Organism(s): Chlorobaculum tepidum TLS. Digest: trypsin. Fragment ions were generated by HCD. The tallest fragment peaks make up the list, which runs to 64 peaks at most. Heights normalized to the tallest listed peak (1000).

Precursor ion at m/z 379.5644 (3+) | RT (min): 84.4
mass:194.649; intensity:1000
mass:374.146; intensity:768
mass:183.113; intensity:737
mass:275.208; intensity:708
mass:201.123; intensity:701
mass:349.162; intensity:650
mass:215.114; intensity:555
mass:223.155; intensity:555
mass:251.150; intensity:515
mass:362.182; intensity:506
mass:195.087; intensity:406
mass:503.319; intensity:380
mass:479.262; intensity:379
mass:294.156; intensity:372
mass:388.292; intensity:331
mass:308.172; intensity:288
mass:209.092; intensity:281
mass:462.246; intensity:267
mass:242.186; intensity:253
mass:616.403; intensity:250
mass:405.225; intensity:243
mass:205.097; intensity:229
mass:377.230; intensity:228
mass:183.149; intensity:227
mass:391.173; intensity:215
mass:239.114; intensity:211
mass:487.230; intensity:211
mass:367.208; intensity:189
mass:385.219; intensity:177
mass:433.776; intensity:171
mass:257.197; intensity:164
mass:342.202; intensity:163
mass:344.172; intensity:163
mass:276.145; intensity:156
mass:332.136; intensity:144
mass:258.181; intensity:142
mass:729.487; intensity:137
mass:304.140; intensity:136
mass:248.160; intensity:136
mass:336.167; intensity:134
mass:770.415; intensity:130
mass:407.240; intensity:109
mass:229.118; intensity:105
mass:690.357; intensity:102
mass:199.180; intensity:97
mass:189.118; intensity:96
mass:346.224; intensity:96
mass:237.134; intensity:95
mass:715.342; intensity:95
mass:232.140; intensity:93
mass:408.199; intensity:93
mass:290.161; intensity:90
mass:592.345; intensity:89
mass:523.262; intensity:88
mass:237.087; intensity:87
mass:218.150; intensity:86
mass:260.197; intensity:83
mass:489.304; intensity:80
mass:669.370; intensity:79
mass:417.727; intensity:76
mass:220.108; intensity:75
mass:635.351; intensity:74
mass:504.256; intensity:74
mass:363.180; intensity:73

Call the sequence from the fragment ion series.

The neutral mass of the precursor (m/z 379.5644, 3+) is 1135.671 Da.

y ladder, read from the C-terminal end, beginning with water plus a proton (19.018):
y2 275.208: +256.190 = a mass that would fit K + K
y3 388.292: +113.084 = L/I
y4 503.319: +115.027 = D
y5 616.403: +113.084 = L/I
y6 729.487: +113.084 = L/I
Step from the last y ion to MH+: 407.19 = a gap (residues unknown)

Result: <407.19>LLDL<256.190>, incomplete where a mass is shown. Leu and Ile weigh the same, so both are written L.

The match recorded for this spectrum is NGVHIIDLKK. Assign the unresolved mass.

- NGVH: calculated 407.192, observed 407.19
- KK: calculated 256.190, observed 256.190
Its calculated mass is 1135.671 Da, and the precursor gives 1135.671.

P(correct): 99%
Peaks accounted for:
y2 275.208
y3 388.292
y3(2+) 194.649
y4 503.319
y5 616.403
y6 729.487
y7(2+) 433.776
b4 408.199
y2-H2O 257.197
y2-NH3 258.181
b4-NH3 391.173
b5-NH3 504.256
int GVH 294.156
int IID 342.202
int GVHI 407.240
int HIID 479.262